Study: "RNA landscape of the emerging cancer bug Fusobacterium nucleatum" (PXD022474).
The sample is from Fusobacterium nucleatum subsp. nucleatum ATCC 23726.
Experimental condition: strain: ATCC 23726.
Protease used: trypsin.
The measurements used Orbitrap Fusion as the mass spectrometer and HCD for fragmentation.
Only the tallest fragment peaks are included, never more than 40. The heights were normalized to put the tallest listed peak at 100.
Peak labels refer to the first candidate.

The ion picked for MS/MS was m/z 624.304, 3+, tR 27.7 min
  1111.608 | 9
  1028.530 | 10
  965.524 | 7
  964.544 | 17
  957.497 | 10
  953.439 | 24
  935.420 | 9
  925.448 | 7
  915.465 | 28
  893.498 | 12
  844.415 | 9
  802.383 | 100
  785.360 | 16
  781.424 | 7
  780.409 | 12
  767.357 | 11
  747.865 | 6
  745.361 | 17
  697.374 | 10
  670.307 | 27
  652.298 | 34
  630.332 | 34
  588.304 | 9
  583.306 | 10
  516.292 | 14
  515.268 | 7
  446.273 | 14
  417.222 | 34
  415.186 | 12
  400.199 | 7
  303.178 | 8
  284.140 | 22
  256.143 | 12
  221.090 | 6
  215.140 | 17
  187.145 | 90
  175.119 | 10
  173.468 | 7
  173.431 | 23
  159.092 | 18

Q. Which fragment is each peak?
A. 175.119 = y(1), 446.273 = y(4), 697.374 = y(6), 844.415 = y(7), 957.497 = y(8), 1028.530 = y(9), 588.304 = y(10)^2, 215.140 = b(2), 780.409 = y(7)-CH4SO, 893.498 = y(8)-CH4SO, 1111.608 = y(10)-CH4SO, 187.145 = a(2)

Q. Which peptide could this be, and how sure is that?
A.
* TLYGC[+57.0215]TFALM[+15.9949]NHGLTR (0.99)

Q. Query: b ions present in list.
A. b2.

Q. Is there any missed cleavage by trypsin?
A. No, none.